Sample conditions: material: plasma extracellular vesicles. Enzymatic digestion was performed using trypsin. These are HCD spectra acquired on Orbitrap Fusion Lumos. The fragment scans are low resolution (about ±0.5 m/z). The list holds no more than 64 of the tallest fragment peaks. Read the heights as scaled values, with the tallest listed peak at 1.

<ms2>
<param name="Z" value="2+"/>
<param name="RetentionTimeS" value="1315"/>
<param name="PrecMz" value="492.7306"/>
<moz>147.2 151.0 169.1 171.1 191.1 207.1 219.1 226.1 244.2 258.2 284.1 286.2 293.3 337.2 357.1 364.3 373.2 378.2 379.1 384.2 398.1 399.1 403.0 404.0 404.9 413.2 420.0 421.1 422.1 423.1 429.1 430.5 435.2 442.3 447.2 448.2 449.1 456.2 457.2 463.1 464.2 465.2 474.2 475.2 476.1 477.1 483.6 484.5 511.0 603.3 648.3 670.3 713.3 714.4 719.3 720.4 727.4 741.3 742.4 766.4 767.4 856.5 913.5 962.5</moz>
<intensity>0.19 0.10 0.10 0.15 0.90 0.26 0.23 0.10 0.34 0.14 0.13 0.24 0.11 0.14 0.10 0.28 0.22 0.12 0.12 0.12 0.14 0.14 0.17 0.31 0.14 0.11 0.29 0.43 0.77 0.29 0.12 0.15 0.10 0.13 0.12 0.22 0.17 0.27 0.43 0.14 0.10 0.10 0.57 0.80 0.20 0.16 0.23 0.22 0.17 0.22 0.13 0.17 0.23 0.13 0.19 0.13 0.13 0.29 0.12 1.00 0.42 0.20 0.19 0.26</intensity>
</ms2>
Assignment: unknown
Observed mass: 983.447 Da